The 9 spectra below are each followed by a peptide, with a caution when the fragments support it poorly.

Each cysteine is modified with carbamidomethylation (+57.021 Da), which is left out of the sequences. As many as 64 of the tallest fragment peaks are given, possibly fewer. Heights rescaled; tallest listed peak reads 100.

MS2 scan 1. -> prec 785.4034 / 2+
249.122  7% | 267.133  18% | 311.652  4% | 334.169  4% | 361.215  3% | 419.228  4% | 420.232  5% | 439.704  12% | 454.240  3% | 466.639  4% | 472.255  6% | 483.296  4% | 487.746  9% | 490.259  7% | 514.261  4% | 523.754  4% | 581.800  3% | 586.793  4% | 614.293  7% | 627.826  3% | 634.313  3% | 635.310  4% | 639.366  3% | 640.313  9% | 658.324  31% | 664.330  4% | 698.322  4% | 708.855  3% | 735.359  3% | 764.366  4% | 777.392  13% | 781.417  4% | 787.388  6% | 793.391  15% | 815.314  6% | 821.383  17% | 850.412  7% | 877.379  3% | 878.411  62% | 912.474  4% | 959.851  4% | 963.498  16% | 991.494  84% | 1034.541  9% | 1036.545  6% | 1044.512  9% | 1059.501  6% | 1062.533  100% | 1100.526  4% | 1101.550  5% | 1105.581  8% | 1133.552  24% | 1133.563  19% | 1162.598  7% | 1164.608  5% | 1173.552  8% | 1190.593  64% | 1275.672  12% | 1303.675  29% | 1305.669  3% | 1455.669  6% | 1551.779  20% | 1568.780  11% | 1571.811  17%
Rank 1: RANNTTYGLAAGLFT
Probability correct: 99%
Other possibilities: nothing close
Precursor mass error: -1.6 ppm
Bond coverage: 8 of 14
Measured neutral mass: 1568.792 Da
Order not fixed by the main ion series: R1-T6, F14-T15
Explained peaks:
* 249.122 = y2-18
* 267.133 = y2
* 419.228 = y4-18
* 439.704 = b8^2+
* 487.746 = b9-17^2+
* 490.259 = y5-18
* 586.793 = b12-18^2+
* 640.313 = b6-18
* 658.324 = b6
* 793.391 = a7
* 821.383 = b7
* 850.412 = a8
* 878.411 = b8
* 912.474 = y9
* 963.498 = a9
* 991.494 = b9
* 1044.512 = b10-18
* 1062.533 = b10
* 1133.563 = b11
* 1162.598 = a12
* 1173.552 = b12-17
* 1190.593 = b12
* 1275.672 = a13
* 1303.675 = b13

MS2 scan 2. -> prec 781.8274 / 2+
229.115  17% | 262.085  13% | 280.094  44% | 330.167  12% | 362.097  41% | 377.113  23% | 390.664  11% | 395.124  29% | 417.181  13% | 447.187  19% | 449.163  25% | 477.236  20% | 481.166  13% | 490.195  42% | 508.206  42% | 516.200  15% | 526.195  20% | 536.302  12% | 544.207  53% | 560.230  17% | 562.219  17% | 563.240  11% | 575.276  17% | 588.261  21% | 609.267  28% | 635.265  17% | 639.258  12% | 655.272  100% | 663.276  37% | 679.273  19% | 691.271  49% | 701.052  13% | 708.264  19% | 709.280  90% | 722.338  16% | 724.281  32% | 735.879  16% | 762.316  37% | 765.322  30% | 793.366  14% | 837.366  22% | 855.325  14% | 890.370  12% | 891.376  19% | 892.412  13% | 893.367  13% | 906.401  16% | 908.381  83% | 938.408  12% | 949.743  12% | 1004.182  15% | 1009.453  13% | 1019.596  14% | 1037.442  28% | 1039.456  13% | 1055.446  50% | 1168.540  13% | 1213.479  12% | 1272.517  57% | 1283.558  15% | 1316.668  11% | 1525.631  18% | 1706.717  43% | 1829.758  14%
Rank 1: TVMDDFAQFLDTC
Probability correct: 99%
Other possibilities: nothing close
Precursor mass error: -1.7 ppm
Bond coverage: 7 of 12
Measured neutral mass: 1561.640 Da
Order not fixed by the main ion series: T1-D4, A7-Q8, T12-C13
Explained peaks:
* 262.085 = y2-18
* 280.094 = y2
* 330.167 = int. LDT
* 377.113 = y3-18
* 395.124 = y3
* 447.187 = b4
* 449.163 = int. DDFA
* 477.236 = int. FLDT
* 490.195 = y4-18
* 508.206 = y4
* 544.207 = b5-18
* 562.219 = b5
* 655.272 = y5
* 691.271 = b6-18
* 709.280 = b6
* 762.316 = b7-18
* 765.322 = y6-18
* 890.370 = b8-18
* 908.381 = b8
* 1037.442 = b9-18
* 1055.446 = b9
* 1168.540 = b10
* 1213.479 = y10-18
* 1283.558 = b11

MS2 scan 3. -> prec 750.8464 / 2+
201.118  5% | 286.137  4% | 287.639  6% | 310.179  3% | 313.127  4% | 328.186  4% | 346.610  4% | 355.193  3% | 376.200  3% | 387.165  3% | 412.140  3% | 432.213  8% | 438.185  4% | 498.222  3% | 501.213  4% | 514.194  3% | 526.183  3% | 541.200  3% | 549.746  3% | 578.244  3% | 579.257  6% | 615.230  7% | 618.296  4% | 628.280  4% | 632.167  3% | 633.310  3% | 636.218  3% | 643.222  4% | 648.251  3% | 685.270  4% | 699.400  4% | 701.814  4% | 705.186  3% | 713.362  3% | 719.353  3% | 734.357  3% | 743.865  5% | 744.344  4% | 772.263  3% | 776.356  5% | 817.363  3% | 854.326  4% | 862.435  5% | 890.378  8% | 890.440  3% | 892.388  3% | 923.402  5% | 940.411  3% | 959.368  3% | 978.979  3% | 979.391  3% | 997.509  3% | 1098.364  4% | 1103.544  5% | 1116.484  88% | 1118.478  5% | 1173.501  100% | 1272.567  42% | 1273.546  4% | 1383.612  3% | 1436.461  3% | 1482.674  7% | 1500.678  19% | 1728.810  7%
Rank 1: VEVGPEDDEVGAER
Probability correct: 55%
Other possibilities: nothing close
Measured neutral mass: 1499.678 Da
Explained peaks:
* 286.137 = int. EVG
* 310.179 = b3-18
* 328.186 = b3
* 432.213 = y4
* 501.213 = y9-18^2+
* 549.746 = y10-18^2+
* 578.244 = y11-18^2+
* 628.280 = y12-17^2+
* 685.270 = int. PEDDEV
* 890.378 = y8
* 1116.484 = y10
* 1173.501 = y11
* 1272.567 = y12
* 1383.612 = y13-18
* 1500.678 = precursor

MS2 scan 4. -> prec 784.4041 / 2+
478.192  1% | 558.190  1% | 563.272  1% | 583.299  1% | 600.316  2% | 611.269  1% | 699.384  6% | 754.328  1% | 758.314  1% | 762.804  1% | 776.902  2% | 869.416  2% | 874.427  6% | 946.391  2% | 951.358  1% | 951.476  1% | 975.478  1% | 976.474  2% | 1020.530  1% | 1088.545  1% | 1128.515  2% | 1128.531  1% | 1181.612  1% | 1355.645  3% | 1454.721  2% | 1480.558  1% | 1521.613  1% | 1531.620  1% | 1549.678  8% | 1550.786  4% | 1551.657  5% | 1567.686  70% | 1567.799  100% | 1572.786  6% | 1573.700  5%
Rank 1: IVVQCGPDVGRPDR
Probability correct: 90%
Other possibilities: nothing close
Precursor mass error: -0.0 ppm
Bond coverage: 6 of 13
Measured neutral mass: 1566.794 Da
Order not fixed by the main ion series: V3-Q4, G6-D8, V9-R11, P12-R14
Explained peaks:
* 583.299 = b5-17
* 600.316 = b5
* 699.384 = y6
* 869.416 = b8
* 951.476 = b9-17
* 1128.515 = y10
* 1181.612 = b11
* 1355.645 = y12
* 1454.721 = y13
* 1567.799 = precursor

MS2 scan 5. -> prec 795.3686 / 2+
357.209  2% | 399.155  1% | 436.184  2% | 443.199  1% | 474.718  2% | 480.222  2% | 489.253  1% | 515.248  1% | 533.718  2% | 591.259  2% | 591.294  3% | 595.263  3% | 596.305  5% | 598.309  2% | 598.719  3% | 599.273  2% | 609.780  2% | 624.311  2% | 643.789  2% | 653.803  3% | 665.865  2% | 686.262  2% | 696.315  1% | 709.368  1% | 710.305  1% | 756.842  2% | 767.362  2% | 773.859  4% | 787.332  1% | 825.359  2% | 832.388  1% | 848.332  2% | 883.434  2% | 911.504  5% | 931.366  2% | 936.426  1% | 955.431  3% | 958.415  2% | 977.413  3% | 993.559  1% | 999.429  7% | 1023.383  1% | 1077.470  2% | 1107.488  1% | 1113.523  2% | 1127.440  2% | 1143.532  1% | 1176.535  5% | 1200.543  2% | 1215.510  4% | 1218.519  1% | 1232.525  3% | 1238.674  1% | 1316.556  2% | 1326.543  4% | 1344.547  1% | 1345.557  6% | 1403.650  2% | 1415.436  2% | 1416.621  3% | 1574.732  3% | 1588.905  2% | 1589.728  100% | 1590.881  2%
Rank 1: GEVQTVTFDTDEVK, carrying a sodium ion in place of a proton (+21.982 Da) at an undetermined site
Probability correct: 40%
Other possibilities: nothing close
Measured neutral mass: 1588.723 Da
Explained peaks:
* 357.209 = y3-18
* 515.248 = b5
* 591.294 = y5
* 596.305 = b6-18
* 643.789 = y11-18^2+
* 710.305 = y6-18
* 958.415 = y8-18
* 999.429 = b9
* 1176.535 = y10
* 1215.510 = b11
* 1316.556 = a12
* 1326.543 = b12-18
* 1344.547 = b12
* 1403.650 = y12
* 1589.728 = precursor

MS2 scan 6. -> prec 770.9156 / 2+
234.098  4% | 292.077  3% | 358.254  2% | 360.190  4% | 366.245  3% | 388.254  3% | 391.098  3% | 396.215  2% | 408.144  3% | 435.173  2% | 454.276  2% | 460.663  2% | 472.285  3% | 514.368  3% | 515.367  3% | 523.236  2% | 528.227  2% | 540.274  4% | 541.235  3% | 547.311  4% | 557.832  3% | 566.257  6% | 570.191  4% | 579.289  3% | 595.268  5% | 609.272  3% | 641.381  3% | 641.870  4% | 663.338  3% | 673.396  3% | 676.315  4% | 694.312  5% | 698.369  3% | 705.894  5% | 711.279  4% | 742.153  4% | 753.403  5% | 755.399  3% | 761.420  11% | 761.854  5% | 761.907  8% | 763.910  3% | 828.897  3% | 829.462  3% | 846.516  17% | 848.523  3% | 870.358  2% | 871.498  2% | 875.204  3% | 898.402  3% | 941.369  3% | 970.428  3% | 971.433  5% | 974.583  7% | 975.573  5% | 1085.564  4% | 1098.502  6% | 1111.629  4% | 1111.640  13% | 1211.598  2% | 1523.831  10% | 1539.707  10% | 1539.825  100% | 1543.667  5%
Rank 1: EEGIHQGFQLLLR picked at isotope +1
Probability correct: 99%
Other possibilities: nothing close
Bond coverage: 7 of 12
Measured neutral mass: 1539.817 Da (M+1 peak)
Order not fixed by the main ion series: G3-I4, G7-F8, L10-R13
Explained peaks:
* 514.368 = y4
* 515.367 = y4 13C
* 566.257 = b5
* 641.381 = y11^2+
* 694.312 = b6
* 705.894 = y12^2+
* 761.420 = precursor-18^2+
* 761.907 = precursor-17^2+
* 846.516 = y7
* 898.402 = b8
* 974.583 = y8
* 1111.640 = y9
* 1539.825 = precursor

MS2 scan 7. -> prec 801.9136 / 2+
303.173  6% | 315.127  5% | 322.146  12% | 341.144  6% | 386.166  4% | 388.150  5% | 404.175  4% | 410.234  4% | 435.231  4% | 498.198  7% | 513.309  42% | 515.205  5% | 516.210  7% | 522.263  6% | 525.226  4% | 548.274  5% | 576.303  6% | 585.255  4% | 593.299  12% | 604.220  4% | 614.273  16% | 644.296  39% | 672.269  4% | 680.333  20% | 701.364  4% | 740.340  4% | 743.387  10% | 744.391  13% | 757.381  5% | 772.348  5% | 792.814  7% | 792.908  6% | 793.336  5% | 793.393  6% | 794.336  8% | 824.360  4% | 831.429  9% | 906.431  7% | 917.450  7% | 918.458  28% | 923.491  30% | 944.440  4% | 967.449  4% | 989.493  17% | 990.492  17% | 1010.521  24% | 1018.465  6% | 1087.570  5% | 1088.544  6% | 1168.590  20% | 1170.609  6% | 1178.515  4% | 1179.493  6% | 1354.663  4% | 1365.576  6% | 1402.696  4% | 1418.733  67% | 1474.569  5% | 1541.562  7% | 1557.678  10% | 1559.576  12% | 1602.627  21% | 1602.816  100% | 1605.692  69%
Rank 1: SPHLSASPTPDPAVAR
Probability correct: 85%
Other possibilities: nothing close
Precursor mass error: -2.2 ppm
Bond coverage: 7 of 15
Measured neutral mass: 1601.813 Da
Order not fixed by the main ion series: S1-P2, P8-D11, P12-R16
Explained peaks:
* 322.146 = b3
* 435.231 = b4
* 513.309 = y5
* 522.263 = b5
* 593.299 = b6
* 680.333 = b7
* 701.364 = y14-17^2+
* 792.908 = precursor-18^2+
* 793.393 = precursor-17^2+
* 923.491 = y9
* 1010.521 = y10
* 1168.590 = y12
* 1418.733 = y14
* 1602.816 = precursor

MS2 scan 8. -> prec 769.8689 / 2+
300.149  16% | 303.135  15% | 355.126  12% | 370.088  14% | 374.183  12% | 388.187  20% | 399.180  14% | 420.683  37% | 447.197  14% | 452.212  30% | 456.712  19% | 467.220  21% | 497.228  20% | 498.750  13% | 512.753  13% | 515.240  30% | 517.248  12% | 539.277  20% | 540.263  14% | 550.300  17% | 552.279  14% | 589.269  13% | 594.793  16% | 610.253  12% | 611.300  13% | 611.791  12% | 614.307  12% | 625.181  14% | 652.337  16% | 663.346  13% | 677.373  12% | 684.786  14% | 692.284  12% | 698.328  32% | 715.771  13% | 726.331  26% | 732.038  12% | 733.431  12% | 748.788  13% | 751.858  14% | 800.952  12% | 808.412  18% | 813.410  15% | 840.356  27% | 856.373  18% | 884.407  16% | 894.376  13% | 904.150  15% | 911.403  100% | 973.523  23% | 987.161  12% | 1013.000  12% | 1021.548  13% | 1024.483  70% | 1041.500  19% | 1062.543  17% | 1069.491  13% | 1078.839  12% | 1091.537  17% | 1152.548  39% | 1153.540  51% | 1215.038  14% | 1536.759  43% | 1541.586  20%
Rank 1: HDLTCVNALQSGQ(-nh3)I
Probability correct: 35%
Other possibilities: nothing close
Measured neutral mass: 1537.723 Da
Explained peaks:
* 420.683 = b7^2+
* 447.197 = b8-18^2+
* 467.220 = b4
* 497.228 = y5-18
* 512.753 = b9^2+
* 515.240 = y5
* 611.300 = y6-17
* 611.791 = b11-17^2+
* 698.328 = a6
* 726.331 = b6
* 813.410 = y8
* 840.356 = b7
* 894.376 = b8-17
* 911.403 = b8
* 1024.483 = b9
* 1152.548 = b10

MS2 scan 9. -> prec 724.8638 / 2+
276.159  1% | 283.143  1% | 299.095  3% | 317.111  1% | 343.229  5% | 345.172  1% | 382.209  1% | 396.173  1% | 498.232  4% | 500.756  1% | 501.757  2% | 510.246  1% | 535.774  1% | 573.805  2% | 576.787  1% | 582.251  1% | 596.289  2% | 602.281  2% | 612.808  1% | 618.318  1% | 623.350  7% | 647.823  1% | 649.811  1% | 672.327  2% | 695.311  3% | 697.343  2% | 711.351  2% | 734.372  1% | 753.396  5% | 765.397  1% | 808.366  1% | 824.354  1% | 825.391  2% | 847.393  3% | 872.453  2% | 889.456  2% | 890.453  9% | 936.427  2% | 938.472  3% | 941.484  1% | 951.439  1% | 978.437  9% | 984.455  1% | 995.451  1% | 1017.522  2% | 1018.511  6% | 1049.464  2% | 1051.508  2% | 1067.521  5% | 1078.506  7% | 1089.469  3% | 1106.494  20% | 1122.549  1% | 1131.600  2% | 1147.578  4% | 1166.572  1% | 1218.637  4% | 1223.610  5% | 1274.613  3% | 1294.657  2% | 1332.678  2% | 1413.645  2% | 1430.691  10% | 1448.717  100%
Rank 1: unassigned
Measured neutral mass: 1447.713 Da

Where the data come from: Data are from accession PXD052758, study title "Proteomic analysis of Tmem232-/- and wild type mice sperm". Organism: Mus musculus. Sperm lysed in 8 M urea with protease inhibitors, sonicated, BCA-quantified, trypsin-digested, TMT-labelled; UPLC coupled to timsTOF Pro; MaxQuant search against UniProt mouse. Proteolysis was carried out with trypsin. Spectra from timsTOF Pro. Multiply charged fragments may be listed at their singly charged m/z, since the data were charge-deconvoluted.